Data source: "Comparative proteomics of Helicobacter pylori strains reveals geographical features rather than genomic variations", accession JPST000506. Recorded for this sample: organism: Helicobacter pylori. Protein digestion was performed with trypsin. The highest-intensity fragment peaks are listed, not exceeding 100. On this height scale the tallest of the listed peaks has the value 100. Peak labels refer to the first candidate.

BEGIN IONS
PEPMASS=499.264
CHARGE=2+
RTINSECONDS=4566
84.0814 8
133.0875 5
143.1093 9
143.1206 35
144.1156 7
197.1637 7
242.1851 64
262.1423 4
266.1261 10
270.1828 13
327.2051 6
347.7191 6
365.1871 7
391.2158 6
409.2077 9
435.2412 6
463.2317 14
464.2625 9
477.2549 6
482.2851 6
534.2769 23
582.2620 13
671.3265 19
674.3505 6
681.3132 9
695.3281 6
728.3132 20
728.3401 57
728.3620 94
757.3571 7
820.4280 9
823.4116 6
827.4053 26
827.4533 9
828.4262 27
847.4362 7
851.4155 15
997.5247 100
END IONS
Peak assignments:
| m/z | ion |
|---|---|
| 997.5247 | precursor |
| 242.1851 | a2 |
| 728.3401 | y7 |
| 143.1206 | a1 |
| 827.4053 | y8 |
| 534.2769 | y5 |
| 671.3265 | y6 |
| 851.4155 | b8 |
| 463.2317 | y4 |
| 270.1828 | b2 |
| 266.1261 | internal GHA |
| 464.2625 | b4 |
| 84.0814 | immonium K-NH3 |
| 327.2051 | b3 |
| 695.3281 | b6 |
Matches:
  [Carbamidomethyl]-IVGHAC[Carbamidomethyl]GVK (prob. 0.80)